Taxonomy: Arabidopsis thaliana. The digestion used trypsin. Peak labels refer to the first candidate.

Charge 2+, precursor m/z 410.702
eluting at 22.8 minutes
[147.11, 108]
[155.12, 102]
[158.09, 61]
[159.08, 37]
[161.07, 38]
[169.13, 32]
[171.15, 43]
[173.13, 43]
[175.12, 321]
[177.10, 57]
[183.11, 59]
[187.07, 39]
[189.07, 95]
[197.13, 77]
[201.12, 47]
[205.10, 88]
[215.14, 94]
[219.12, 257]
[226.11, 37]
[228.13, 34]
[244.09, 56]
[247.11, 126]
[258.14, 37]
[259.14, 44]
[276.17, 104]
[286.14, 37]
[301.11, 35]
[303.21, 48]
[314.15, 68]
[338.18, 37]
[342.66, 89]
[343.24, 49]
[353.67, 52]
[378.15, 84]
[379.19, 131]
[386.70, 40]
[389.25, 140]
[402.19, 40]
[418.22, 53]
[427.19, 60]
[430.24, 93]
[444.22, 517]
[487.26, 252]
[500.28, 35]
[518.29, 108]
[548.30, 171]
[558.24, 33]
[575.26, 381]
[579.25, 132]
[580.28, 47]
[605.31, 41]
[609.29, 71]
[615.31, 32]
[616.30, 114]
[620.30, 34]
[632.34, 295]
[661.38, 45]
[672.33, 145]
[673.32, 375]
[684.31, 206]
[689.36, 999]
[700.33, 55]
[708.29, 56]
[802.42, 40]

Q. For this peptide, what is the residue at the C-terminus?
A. Arginine [R].

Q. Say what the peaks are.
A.
175.12 → y1+ +R
276.17 → y2+ +T
389.25 → y3+ +I
518.29 → y4+ +E
632.34 → y5+ +N
689.36 → y6+ +G
158.09 → y1-NH3+
259.14 → y2-NH3+
500.28 → y4-H2O+
615.31 → y5-NH3+
672.33 → y6-NH3+
161.07 → a2+
402.19 → p-NH3++
301.11 → int(GNE)

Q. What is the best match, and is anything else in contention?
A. MGNEITR (99%)

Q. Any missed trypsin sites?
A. Zero.

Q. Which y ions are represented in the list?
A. y1, y2, y3, y4, y5 and y6.